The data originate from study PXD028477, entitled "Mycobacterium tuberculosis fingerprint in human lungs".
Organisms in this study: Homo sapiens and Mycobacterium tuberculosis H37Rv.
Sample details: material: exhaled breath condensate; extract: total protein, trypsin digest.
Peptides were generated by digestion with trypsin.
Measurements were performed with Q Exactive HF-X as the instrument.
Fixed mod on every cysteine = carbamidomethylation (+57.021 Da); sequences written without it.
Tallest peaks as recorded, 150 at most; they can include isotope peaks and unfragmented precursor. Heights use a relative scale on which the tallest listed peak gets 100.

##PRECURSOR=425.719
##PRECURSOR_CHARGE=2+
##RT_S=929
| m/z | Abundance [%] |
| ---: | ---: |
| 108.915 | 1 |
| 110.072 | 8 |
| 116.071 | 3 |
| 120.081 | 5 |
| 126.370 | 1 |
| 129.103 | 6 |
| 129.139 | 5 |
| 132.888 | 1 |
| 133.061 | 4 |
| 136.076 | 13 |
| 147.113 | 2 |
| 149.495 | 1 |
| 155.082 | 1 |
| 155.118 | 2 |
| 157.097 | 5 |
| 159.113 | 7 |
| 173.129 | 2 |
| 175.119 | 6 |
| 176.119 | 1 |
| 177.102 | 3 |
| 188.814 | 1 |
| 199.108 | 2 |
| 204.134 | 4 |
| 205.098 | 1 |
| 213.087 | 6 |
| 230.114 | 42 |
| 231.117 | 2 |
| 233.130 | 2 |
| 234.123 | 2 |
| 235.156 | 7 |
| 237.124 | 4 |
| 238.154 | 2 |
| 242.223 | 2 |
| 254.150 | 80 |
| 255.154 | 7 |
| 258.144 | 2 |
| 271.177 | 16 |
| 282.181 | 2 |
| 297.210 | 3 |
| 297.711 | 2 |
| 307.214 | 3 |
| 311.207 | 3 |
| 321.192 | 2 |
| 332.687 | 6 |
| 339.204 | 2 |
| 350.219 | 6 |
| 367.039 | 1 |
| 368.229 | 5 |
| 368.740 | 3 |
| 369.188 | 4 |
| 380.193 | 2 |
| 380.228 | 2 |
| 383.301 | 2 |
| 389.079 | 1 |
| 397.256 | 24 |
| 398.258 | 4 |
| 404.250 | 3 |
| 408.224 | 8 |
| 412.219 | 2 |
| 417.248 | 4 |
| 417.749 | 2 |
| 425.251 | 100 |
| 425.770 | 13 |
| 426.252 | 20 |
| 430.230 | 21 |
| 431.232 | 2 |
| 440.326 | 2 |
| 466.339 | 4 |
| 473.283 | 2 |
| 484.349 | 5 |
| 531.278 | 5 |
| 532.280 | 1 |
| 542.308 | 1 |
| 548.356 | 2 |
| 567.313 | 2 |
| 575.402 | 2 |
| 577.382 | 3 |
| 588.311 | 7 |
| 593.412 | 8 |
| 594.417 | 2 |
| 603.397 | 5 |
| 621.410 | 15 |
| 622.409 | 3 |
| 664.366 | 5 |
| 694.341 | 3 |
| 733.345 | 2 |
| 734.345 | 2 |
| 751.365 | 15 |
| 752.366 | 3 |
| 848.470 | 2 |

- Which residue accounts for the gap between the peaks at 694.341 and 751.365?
  Spacing 57.024 -> glycine (G), residue mass 57.021.

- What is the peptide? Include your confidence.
  #1 VGYTPEGK [99%]

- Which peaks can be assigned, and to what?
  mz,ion
147.113,y1
204.134,y2
430.230,y4
531.278,y5
694.341,y6
751.365,y7
157.097,b2
412.219,y4-H2O
733.345,y7-H2O
129.103,a2
136.076,imm Y
431.232,y4 M+1
532.280,y5 M+1
734.345,y7-H2O M+1
752.366,y7 M+1

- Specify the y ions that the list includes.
  y1, y2, y4, y5, y6 and y7.